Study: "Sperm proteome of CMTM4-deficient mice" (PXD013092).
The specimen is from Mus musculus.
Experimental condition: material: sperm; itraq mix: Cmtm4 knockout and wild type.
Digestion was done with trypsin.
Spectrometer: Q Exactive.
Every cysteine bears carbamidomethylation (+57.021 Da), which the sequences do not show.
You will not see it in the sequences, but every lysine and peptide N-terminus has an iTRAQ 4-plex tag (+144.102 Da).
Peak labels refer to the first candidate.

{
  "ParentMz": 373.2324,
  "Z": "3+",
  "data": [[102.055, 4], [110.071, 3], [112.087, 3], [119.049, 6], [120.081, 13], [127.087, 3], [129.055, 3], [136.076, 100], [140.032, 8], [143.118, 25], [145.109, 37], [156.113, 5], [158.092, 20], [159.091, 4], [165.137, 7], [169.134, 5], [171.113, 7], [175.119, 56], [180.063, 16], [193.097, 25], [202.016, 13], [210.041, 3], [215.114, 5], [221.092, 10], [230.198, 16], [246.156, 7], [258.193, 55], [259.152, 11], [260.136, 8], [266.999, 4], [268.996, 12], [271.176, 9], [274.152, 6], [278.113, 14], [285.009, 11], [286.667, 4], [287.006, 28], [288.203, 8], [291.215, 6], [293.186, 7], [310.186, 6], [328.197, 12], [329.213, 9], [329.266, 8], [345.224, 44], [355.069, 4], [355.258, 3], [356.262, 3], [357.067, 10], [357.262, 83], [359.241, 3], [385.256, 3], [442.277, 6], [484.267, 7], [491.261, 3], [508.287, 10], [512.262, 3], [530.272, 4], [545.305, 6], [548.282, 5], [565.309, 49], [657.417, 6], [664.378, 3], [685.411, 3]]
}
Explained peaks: 175.119 y1 | 288.203 y2 | 345.224 y3 | 508.287 y4 | 565.309 y5 | 664.378 y6 | 258.193 b1 | 357.262 b2 | 158.092 y1-NH3 | 271.176 y2-NH3 | 328.197 y3-NH3 | 491.261 y4-NH3 | 548.282 y5-NH3 | 230.198 a1 | 329.266 a2 | 143.118 int GI-CO | 171.113 int GI | 193.097 int GY-CO | 221.092 int GY | 278.113 int GYG | 112.087 imm. R-NH3 | 136.076 imm. Y | 145.109 cleaved tag
Sequence: LVPVGYGIR
Est. probability: 99%
Modifications: only the fixed ones; Calculated mass: 1116.6777 Da; Mass error: -2.1 ppm; Share of listed intensity explained: 69%; Cleavages seen: 8 of 8; Source protein: Elongation factor 1-delta (Eef1d, P57776); Taxon: Mus musculus; Neutral mass: 1116.675 Da; Residues the ladder does not order: none